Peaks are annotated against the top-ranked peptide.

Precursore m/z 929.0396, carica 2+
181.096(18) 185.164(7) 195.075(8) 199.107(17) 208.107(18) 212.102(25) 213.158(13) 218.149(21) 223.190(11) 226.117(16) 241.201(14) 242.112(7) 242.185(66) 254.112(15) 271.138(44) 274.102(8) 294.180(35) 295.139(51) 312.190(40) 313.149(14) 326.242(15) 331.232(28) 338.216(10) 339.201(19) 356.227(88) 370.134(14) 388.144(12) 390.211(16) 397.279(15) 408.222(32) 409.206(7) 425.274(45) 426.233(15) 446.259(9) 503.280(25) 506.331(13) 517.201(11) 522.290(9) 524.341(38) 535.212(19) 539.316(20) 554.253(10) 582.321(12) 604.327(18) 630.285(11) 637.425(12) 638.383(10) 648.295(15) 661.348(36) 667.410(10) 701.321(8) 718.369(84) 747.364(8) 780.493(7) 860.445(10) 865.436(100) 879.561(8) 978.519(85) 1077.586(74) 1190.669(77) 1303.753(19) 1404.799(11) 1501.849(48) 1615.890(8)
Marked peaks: 181.096 internal PT-H2O | 185.164 internal IV-CO | 199.107 internal PT | 212.102 internal NP | 213.158 internal IV | 218.149 y2 | 242.185 b2 | 274.102 internal TGD | 294.180 internal PTI-H2O | 295.139 internal NPT-H2O | 312.190 internal PTI | 313.149 internal NPT | 326.242 internal IIV | 331.232 y3 | 338.216 b3-H2O | 339.201 b3-NH3 | 356.227 b3 | 425.274 internal PTII | 426.233 internal NPTI | 446.259 y4 | 503.280 y5 | 524.341 internal PTIIV | 604.327 y6 | 637.425 internal PTIIVI | 661.348 y7 | 667.410 b6 | 718.369 y8 | 780.493 b7 | 865.436 y9 | 879.561 b8 | 978.519 y10 | 1077.586 y11 | 1190.669 y12 | 1303.753 y13 | 1404.799 y14 | 1501.849 y15 | 1615.890 y16
Match: LKNPTIIVIFGGTGDLAK 99%
Modifications: none
Explained intensity: 76%
Bond coverage: 15 of 17
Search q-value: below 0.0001
Source protein: Glucose-6-phosphate 1-dehydrogenase (zwf, A5FAH4)
Protein's organism: Flavobacterium johnsoniae
Observed mass: 1856.065 Da

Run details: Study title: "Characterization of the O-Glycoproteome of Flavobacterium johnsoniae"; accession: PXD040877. The biological source of the sample is Flavobacterium johnsoniae UW101. The sample: strain: UW101; material: soluble fraction; extract: SDS-PAGE gel bands, trypsin digest. The digesting enzyme was trypsin. Instrument: Orbitrap Fusion Lumos.